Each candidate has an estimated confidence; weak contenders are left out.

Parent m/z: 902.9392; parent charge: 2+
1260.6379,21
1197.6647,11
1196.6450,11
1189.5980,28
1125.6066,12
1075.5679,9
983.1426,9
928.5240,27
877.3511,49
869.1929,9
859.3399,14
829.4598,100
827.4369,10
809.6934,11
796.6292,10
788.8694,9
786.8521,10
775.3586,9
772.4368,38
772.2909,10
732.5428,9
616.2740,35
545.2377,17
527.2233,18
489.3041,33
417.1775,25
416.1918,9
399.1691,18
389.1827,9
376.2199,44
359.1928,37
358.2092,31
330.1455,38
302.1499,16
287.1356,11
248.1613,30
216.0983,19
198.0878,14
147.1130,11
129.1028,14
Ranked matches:
1. (pyro)-QFASQANM(ox)VGPWIQTK - 99%
Chemical formula: C81H121N21O24S
Precursor mass error: +1.4 ppm
Explained intensity: 86%
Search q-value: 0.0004
Protein match: Alpha-actinin-4 (Actn4, P57780)
Protein's organism: Mus musculus
Order taken from the database: Q1-A3, P11-W12
Peak labels: 129.1028 [y1-H2O+]; 147.1130 [y1+]; 198.0878 [SQ-H2O internal]; 216.0983 [SQ internal]; 248.1613 [y2+]; 287.1356 [ASQ internal]; 302.1499 [a3+]; 330.1455 [b3+]; 358.2092 [y3-H2O+]; 359.1928 [y3-NH3+]; 376.2199 [y3+]; 389.1827 [a4+]; 399.1691 [b4-H2O+]; 417.1775 [b4+]; 489.3041 [y4+]; 527.2233 [b5-H2O+]; 545.2377 [b5+]; 616.2740 [b6+]; 772.4368 [y6+]; 829.4598 [y7+]; 859.3399 [b8-H2O+]; 877.3511 [b8+]; 928.5240 [y8+]; 1075.5679 [y9+]; 1125.6066 [y10-CH4SO+]; 1189.5980 [y10+]; 1196.6450 [y11-CH4SO+]; 1260.6379 [y11+]

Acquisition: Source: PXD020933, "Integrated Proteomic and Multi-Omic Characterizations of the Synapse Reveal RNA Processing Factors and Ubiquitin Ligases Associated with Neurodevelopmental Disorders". Organisms in this study: Homo sapiens and Mus musculus. Experimental condition: material: cortex; genotype: wild type; treatment: immunoprecipitation with anti-CUL3; time: adult; extract: immunoprecipitate. Enzymatic digestion was performed using trypsin. Measured on Q Exactive (HCD).